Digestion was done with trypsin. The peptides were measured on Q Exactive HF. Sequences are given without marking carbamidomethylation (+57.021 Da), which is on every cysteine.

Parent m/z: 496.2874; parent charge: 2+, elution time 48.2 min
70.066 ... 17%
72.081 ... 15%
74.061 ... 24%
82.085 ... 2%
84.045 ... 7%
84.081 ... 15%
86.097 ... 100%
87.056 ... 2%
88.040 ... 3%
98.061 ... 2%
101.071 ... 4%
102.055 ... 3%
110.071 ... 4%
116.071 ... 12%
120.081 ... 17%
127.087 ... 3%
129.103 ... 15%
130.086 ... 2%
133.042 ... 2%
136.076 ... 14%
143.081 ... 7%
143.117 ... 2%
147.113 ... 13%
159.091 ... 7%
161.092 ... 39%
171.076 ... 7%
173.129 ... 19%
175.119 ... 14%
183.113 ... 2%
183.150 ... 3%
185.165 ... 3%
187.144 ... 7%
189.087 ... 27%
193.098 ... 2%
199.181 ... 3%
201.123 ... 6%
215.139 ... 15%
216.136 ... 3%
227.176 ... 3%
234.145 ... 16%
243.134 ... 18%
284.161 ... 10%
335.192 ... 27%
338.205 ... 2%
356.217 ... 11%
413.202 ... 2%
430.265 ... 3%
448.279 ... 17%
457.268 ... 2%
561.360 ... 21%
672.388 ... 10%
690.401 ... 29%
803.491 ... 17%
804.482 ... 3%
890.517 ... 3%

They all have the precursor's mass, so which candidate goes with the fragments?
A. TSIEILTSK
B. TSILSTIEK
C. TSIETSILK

A, namely TSIEILTSK. b and y ion matches: 9 for A, 5 for B and 6 for C.

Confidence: firm
Annotation: 74.061 (a1), 84.045 (immonium E-H2O), 84.081 (immonium K-NH3), 86.097 (immonium L/I), 102.055 (immonium E), 129.103 (y1-H2O), 130.086 (y1-NH3), 147.113 (y1), 161.092 (a2), 171.076 (b2-H2O), 173.129 (SI-CO internal), 183.113 (SI-H2O internal), 187.144 (LT-CO internal), 189.087 (b2), 199.181 (IL-CO internal), 201.123 (SI internal), 215.139 (LT internal), 216.136 (y2-H2O), 227.176 (IL internal), 234.145 (y2), 243.134 (IE internal), 284.161 (b3-H2O), 335.192 (y3), 338.205 (IEI-H2O internal), 356.217 (IEI internal), 413.202 (b4-H2O), 430.265 (y4-H2O), 448.279 (y4), 457.268 (EILT internal), 561.360 (y5), 672.388 (y6-H2O), 690.401 (y6), 803.491 (y7), 890.517 (y8)